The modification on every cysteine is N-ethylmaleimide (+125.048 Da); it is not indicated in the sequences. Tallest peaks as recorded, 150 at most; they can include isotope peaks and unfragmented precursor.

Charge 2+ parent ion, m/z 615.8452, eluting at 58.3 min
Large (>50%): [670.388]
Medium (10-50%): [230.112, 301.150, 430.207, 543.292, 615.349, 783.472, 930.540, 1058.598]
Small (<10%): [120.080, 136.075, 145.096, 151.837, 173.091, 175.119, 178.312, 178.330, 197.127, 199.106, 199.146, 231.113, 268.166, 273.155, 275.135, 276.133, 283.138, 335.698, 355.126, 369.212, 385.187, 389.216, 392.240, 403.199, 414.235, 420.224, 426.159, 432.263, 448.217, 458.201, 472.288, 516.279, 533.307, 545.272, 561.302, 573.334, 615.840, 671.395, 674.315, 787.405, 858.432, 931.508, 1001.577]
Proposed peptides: {"TAGAFLPTPVTR": "almost certain"}
Elemental formula: C56H91N15O16
Precursor mass error: -0.8 ppm
Explained intensity: 80%
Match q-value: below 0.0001
Neutral mass: 1229.676 Da
Order not fixed by the main ion series: T1-A2, P9-T11
Peak annotations:
- F immonium, 120.08
- a2, 145.10
- b2, 173.09
- y1, 175.12
- internal-PV, 197.13
- internal-PT, 199.11
- b3, 230.11
- b3 isotope, 231.11
- a4, 273.16
- internal-GAF, 276.13
- b4-H2O, 283.14
- b4, 301.15
- y6^2+, 335.70
- internal-GAFL, 389.22
- y7^2+, 392.24
- a5, 420.22
- b5-H2O, 430.21
- b5, 448.22
- y4, 472.29
- a6, 533.31
- b6-H2O, 543.29
- b6, 561.30
- y5, 573.33
- y6, 670.39
- y6 isotope, 671.40
- y7, 783.47
- y8, 930.54
- y9, 1001.58
- y10, 1058.60

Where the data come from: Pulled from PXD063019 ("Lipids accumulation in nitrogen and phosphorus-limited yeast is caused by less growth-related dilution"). Organisms in this study: Yarrowia lipolytica and Rhodotorula toruloides. Sample conditions: strain: IFO0880; material: cells; method: label-free data-dependent acquisition, Orbitrap Fusion Lumos. Protein digestion was performed with trypsin. Fragment ions were generated by HCD.